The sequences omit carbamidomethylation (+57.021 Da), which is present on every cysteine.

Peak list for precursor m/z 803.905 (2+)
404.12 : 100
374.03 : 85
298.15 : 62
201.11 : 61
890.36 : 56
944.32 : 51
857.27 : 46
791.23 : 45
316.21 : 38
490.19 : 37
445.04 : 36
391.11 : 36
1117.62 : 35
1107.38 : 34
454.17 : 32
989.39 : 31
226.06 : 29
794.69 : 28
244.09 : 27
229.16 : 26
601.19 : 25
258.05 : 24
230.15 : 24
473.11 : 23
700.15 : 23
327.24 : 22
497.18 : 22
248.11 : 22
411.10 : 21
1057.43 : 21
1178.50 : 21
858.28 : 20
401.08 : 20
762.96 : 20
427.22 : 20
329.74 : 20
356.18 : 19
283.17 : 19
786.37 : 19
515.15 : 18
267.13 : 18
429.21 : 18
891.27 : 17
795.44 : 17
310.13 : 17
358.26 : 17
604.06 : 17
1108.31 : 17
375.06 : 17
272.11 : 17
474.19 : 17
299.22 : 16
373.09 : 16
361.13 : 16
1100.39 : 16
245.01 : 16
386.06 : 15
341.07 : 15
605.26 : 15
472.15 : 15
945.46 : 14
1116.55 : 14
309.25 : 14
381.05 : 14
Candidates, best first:
- QDM[Oxidation]VQVVSVDELTK, 0.99
Mods: oxidation on M3
Calculated monoisotopic mass: 1605.7920 Da
Share of listed intensity explained: 33%
Backbone bonds with an ion: 8 of 13
Source protein: Menaquinol:cytochrome c reductase iron-sulfur subunit (qcrA, P46911)
Position in protein: 47-60
Fragment matches: 226.06 (b2-H2O) | 244.09 (b2) | 248.11 (y2) | 361.13 (y3) | 373.09 (b3-H2O) | 374.03 (b3-NH3) | 375.06 (b3-NH3+i) | 391.11 (b3) | 472.15 (b4-H2O) | 473.11 (b4-NH3) | 490.19 (b4 or y4) | 601.19 (b5-NH3) | 700.15 (b6-NH3) | 791.23 (y7) | 890.36 (y8) | 891.27 (y8+i) | 989.39 (y9) | 1117.62 (y10)

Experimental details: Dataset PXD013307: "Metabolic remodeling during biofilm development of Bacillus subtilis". The specimen is from Bacillus subtilis subsp. subtilis NCIB 3610 = ATCC 6051 = DSM 10. Sample conditions: strain: NCIB 3610; material: pellicle biofilm cells; time: 32 h. Digest: trypsin. These are HCD spectra. Fragments were measured at unit resolution, so match them within 0.5 m/z.